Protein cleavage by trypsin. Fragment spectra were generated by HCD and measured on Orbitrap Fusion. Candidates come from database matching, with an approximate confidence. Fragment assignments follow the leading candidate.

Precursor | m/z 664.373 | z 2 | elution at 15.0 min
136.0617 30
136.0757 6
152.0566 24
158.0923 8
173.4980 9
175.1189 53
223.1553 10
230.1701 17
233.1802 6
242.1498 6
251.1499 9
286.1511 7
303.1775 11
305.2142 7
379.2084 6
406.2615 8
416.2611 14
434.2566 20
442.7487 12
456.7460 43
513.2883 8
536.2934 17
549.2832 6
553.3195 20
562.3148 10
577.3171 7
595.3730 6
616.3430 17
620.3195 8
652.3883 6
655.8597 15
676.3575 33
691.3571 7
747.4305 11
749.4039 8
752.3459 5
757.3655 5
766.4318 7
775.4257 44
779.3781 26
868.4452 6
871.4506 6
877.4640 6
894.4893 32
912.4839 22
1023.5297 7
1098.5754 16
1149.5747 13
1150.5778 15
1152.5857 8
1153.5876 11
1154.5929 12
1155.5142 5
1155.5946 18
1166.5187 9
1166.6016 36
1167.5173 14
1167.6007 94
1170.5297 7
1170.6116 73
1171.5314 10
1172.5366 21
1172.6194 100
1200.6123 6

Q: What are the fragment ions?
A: y1+ 175.1189, y2+ 303.1775, y3+ 416.2611, y4+ 553.3195, y5+ 652.3883, y6+ 766.4318, y7+ 894.4893, b1+ 434.2566, b2+ 562.3148, b3+ 676.3575, b4+ 775.4257, b5+ 912.4839, b5++ 456.7460, b6++ 513.2883, b7++ 577.3171, y1-NH3+ 158.0923, y2-NH3+ 286.1511, y4-NH3+ 536.2934, y6-NH3+ 749.4039, y7-NH3+ 877.4640, a1+ 406.2615, a4+ 747.4305, precursor-NH3++ 655.8597, internal HIQ 379.2084, intact tag 305.2142

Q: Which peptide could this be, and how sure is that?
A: (tmtpro)-EQNVHIQR [99%]

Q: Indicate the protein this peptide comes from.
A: PTPRF interacting protein alpha 2 (Ppfia2, A0A8I6AM56), residues 221 to 228.

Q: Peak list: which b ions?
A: b1, b2, b3, b4, b5, b6 and b7.

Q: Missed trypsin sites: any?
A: The peptide contains none.

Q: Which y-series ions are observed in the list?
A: y1, y2, y3, y4, y5, y6 and y7.